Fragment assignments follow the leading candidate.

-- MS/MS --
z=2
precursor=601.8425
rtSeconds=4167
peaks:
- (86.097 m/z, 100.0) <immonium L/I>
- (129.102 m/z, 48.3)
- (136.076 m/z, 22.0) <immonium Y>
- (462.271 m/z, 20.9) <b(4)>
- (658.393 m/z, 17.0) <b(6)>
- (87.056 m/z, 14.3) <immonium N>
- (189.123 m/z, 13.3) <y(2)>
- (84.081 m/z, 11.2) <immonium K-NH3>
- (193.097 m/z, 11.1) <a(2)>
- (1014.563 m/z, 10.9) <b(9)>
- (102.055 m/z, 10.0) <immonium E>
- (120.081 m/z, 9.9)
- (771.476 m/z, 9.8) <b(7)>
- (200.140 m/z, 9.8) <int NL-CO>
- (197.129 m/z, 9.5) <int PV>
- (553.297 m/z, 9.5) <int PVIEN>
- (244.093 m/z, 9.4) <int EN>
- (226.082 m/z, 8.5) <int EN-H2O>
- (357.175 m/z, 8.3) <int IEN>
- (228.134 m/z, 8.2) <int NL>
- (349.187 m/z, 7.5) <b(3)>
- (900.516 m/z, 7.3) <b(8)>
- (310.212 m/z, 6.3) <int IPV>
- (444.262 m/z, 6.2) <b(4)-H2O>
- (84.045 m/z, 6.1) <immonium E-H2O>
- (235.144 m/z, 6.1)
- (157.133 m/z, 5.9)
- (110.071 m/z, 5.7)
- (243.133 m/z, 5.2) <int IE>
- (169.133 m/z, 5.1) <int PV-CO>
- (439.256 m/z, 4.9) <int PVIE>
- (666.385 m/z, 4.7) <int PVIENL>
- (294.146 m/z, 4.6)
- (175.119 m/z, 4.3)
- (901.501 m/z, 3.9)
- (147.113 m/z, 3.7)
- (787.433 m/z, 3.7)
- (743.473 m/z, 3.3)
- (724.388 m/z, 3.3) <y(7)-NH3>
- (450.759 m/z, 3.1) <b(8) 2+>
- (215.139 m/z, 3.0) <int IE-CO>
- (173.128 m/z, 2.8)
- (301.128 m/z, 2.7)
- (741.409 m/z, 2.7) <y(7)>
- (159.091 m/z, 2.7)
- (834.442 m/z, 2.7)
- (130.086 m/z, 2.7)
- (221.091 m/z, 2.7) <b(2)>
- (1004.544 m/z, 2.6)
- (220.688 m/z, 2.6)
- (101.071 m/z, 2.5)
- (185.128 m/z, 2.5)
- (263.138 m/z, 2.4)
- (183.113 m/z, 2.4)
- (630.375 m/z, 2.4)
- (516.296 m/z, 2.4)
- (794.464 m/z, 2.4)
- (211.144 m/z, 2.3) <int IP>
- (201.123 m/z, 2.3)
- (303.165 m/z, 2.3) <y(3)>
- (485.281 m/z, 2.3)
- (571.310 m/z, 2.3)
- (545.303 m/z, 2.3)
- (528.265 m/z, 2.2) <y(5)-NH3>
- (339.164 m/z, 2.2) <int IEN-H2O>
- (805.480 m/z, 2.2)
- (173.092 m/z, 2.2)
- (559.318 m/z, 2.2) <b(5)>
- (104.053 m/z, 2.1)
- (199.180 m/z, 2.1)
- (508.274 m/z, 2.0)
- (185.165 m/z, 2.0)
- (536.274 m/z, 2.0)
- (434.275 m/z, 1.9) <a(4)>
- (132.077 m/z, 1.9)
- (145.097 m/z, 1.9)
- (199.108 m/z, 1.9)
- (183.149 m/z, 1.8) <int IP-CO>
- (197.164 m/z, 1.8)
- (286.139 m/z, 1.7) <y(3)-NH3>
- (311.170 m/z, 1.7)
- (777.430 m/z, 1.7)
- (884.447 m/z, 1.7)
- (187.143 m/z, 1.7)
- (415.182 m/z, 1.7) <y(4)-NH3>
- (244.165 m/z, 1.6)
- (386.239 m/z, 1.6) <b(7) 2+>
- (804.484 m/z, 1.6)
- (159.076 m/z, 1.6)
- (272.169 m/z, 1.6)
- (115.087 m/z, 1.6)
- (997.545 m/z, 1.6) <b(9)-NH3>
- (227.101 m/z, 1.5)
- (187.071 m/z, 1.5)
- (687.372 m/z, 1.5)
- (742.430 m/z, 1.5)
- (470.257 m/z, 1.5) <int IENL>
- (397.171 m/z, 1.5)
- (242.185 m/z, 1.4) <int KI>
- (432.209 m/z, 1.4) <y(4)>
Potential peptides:
#1 GYKIPVIENLG (very strong, 99%)
Formula: C56H91N13O16
Calculated mass: 1201.6707 Da
Explained intensity: 68%
Bonds covered: 8 of 10
Protein: U2 small nuclear ribonucleoprotein A' (SNRPA1, P09661)
Location: 28-38
Protein's organism: Homo sapiens
Observed mass: 1201.670 Da
Specificity: one end was not made by the enzyme

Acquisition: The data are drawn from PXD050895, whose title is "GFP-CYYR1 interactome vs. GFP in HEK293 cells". The specimen is from Homo sapiens. Recorded for this sample: strain: HEK293; material: cell lysate; extract: GFP-Trap affinity pull-down. enzyme=trypsin. The instrument in this experiment was Q Exactive HF-X; ions were fragmented by HCD.